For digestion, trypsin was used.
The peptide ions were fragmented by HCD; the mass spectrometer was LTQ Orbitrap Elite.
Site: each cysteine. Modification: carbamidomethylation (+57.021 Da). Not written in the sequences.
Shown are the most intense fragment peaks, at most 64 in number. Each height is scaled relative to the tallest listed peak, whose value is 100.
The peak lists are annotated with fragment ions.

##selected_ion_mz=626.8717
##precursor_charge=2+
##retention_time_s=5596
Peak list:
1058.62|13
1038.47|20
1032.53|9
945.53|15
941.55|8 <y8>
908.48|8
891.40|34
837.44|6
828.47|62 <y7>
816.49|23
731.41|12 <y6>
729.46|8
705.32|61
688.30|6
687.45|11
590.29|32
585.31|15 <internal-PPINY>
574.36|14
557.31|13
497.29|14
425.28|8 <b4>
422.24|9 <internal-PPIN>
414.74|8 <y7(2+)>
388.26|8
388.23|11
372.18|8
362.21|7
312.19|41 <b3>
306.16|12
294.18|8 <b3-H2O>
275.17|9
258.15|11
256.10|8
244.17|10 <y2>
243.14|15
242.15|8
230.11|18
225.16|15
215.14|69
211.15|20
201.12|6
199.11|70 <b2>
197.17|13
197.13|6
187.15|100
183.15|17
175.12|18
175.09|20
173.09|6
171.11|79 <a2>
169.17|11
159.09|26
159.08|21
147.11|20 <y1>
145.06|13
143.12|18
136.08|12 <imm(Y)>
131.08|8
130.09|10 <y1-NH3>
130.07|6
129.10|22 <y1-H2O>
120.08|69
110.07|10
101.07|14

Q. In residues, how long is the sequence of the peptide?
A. Number of residues: 11.

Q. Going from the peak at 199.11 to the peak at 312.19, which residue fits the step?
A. gap=113.08; residue=leucine or isoleucine (L/I); residue mass=113.08

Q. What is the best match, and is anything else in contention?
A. TPILPPINYPK
Posterior probability: 99%

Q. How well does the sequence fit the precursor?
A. Expected m/z 626.8686; deviation +4.9 ppm.

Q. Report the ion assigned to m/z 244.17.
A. Assignment for m/z 244.17: y2, i.e. the last 2 residues (PK), charge 1+.

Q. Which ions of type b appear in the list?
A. b2, b3 and b4.

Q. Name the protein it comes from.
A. Chorismate mutase (ARO7, Q59TS4), residues 90 to 100.